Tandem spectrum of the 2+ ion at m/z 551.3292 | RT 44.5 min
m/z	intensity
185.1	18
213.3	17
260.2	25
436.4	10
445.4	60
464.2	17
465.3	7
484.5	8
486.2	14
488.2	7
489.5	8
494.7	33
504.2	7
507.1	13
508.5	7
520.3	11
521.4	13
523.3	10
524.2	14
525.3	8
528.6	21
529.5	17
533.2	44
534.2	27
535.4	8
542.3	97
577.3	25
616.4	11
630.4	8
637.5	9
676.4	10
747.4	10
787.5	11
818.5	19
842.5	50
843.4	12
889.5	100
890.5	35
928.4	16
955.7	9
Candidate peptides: {"IVASDKVELK": "99%"}
Mods: none; Elemental formula: C49H88N12O16; Precursor error: -0.3 ppm; Protein: Bactofilin BacO (bacO, Q1D3H1); Position in protein: 84-93; Organism: Myxococcus xanthus; Neutral mass: 1100.644 Da; Residues the ladder does not order: S4-D5, V7-E8, L9-K10
Peak identities: a2 = 185.1, b2 = 213.3, y2 = 260.2, y8-H2O++ = 436.4, y8++ = 445.4, b5 = 486.2, y4 = 488.2, y9++ = 494.7, precursor-H2O++ = 542.3, y5 = 616.4, y7 = 818.5, b8 = 842.5, b8 isotope = 843.4, y8 = 889.5, y8 isotope = 890.5

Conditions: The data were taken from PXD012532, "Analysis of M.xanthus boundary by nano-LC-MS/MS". Taxon: Myxococcus xanthus DK 1622. The sample: strain: DK1622; material: colony cells from interaction zone; medium: CTT agar (1.5%); pairing: wild type with wild type (non-boundary); genotype: wild type. Digestion: trypsin. The mass spectrometer used was LTQ Orbitrap Velos, with CID as the fragmentation method. Fragment m/z values are accurate only to about 0.5.